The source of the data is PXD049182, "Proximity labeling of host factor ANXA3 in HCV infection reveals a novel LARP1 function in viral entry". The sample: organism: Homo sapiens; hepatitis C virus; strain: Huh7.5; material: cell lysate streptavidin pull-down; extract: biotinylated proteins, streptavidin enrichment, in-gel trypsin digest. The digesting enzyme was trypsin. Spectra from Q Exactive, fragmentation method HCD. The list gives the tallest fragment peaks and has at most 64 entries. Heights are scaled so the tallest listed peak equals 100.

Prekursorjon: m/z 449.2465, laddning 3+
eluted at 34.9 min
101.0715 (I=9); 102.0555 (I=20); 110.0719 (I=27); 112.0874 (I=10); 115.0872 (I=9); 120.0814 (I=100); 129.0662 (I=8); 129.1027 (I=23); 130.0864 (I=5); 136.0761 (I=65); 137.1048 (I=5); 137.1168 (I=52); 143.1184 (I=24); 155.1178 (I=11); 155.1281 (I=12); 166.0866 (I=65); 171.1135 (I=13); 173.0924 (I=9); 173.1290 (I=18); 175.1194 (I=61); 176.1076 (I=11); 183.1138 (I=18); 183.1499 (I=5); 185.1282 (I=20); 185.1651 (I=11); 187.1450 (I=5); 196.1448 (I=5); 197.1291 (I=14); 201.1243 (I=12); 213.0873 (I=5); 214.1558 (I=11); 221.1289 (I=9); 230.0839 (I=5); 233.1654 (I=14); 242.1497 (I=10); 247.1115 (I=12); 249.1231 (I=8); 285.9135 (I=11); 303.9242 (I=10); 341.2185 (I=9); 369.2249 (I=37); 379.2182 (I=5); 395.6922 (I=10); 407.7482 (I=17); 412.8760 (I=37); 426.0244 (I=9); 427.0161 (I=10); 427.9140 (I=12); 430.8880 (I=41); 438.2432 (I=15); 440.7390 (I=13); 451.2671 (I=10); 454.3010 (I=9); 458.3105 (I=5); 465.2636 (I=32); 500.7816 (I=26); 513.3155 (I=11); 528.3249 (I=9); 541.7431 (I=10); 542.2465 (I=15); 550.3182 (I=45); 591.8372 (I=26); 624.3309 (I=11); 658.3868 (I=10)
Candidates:
  VM(+15.99)VAN(+0.98)RGEIAIR (99%)
Monoisotopic mass: 1344.7184 Da
Error: -0.5 ppm
Matched intensity: 22%
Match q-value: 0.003
Source protein: Pyruvate carboxylase, mitochondrial (PC, P11498)
Annotation: 175.1194 [y1]; 658.3868 [y6]; 407.7482 [y7 2+]; 465.2636 [y8 2+]; 500.7816 [y9 2+]; 550.3182 [y10 2+]; 247.1115 [b2]; 183.1138 [b2-CH4SO]; 427.9140 [precursor-CH4SO 3+]; 102.0555 [imm. E]; 112.0874 [imm. R-NH3]